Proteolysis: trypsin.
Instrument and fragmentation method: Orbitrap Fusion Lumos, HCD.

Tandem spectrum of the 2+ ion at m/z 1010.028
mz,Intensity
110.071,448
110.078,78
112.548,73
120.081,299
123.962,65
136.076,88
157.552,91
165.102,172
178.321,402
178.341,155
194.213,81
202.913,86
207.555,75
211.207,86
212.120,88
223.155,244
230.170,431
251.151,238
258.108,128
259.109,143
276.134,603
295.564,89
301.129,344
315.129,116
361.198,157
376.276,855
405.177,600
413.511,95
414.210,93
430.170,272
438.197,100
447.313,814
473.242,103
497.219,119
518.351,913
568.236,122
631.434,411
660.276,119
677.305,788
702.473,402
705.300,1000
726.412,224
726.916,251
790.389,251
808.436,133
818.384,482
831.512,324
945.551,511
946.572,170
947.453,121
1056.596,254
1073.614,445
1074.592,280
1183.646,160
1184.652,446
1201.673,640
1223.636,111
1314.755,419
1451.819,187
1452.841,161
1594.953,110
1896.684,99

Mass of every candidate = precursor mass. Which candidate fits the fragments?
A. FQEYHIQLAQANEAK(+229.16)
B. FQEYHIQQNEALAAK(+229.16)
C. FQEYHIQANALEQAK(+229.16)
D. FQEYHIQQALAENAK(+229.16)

It's B: FQEYHIQQNEALAAK(+229.16).

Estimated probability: 99%
Interpreted peaks: y1+ (376.276); y2+ (447.313); y3+ (518.351); y4+ (631.434); y5+ (702.473); y6+ (831.512); y7+ (945.551); y8+ (1073.614); y9+ (1201.673); y10+ (1314.755); y11+ (1451.819); y11++ (726.412); b2+ (276.134); b3+ (405.177); b4+ (568.236); b5+ (705.300); b6+ (818.384); y8-NH3+ (1056.596); y9-NH3+ (1184.652); b2-NH3+ (259.109); a5+ (677.305); a6+ (790.389); int HI-CO (223.155); int HI (251.151); int QE (258.108); int YH (301.129); int NEA (315.129); int EYH (430.170); imm H (110.071); imm F (120.081); imm Y (136.076); tag ion (230.170); y11++ iso1 (726.916)